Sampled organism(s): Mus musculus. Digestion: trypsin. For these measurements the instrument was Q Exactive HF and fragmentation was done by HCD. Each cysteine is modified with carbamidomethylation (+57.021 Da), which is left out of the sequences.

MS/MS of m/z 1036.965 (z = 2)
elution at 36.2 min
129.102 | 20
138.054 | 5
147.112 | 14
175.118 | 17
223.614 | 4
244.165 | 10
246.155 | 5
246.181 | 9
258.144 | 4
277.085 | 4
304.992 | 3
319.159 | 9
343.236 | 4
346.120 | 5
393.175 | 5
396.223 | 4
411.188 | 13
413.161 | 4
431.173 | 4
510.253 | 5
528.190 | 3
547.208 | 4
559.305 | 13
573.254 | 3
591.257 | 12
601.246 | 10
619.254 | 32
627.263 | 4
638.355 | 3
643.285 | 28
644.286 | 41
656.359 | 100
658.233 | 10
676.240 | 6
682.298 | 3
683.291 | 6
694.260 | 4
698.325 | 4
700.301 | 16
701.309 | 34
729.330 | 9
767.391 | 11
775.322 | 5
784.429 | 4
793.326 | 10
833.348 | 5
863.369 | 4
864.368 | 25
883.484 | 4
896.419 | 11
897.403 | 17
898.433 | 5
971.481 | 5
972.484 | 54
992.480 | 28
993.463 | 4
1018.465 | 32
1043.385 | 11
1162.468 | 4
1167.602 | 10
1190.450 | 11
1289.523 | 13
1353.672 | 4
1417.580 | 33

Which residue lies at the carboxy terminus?
K, that is, lysine.

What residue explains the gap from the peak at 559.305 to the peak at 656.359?
A gap of 97.054 fits proline (P), residue mass 97.053.

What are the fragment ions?
147.11,y1 +K
246.18,y2 +V
559.31,y5 +PSE
656.36,y6 +P
784.43,y7 +Q
883.48,y8 +V
1167.60,y10 +HF
1353.67,y12 +GE
1043.39,b10
1190.45,b11 +F
1289.52,b12 +V
1417.58,b13 +Q
129.10,y1-18
638.36,y6-18
767.39,y7-17
411.19,internal-PPSE
510.25,internal-PPSEV

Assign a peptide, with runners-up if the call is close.
* MSNSQGDGEHFVQPPSEVK (99%)

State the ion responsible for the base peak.
m/z 656.359 is assigned as y6, that is, the last 6 residues (PPSEVK), charge 1+.

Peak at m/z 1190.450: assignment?
m/z 1190.450 is b11: the first 11 residues (MSNSQGDGEHF), charge 1+.

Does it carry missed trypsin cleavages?
Count: 0.

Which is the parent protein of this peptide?
Cilia- and flagella-associated protein 36 (Cfap36, Q8C6E0), residues 198 to 216.